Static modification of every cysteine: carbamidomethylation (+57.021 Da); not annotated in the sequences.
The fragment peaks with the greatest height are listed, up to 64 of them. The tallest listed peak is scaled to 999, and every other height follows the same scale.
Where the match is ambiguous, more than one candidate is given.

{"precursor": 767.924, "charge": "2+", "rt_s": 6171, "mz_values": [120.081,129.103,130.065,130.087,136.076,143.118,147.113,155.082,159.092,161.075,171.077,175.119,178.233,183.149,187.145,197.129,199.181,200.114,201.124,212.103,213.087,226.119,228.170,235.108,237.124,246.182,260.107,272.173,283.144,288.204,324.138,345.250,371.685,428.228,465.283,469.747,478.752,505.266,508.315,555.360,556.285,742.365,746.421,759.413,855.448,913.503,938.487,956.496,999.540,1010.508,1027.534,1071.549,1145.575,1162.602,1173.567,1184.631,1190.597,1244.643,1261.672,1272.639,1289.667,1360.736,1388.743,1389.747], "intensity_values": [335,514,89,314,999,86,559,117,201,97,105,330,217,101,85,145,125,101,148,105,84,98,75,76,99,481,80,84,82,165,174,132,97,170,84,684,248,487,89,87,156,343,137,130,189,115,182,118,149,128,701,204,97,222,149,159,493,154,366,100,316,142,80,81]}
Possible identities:
1. [Carbamyl]-RAPSTWLTAYVVK (0.60)
Precursor neutral mass: 1533.833 Da
Ion assignments:
  147.113 y1
  246.182 y2
  345.250 y3
  508.315 y4
  200.114 b1
  556.285 b5
  742.365 b6
  371.685 b6++
  855.448 b7
  428.228 b7++
  956.496 b8
  478.752 b8++
  1027.534 b9
  1190.597 b10
  1289.667 b11
  1388.743 b12
  129.103 y1-H2O
  130.087 y1-NH3
  228.170 y2-H2O
  938.487 b8-H2O
  469.747 b8-H2O++
  1010.508 b9-NH3
  505.266 b9-H2O++
  1173.567 b10-NH3
  1272.639 b11-NH3
  999.540 a9
  1162.602 a10
  1261.672 a11
  1360.736 a12
  759.413 precursor-NH3++
  235.108 internal AY
  136.076 imm Y
  159.092 imm W
  1389.747 b12 isotope

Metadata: The biological material was derived from Homo sapiens. Sample conditions: material: nucleus pulposus; treatment: ex vivo explant culture with heavy arginine and lysine in hypoxia (1% oxygen); time: 7 days; medium: arginine- and lysine-free alpha-MEM with 10% dialysed FBS, Arg6 and Lys4. The proteins had been digested by trypsin. Tandem mass spectra were obtained on Orbitrap Fusion Lumos by means of HCD fragmentation.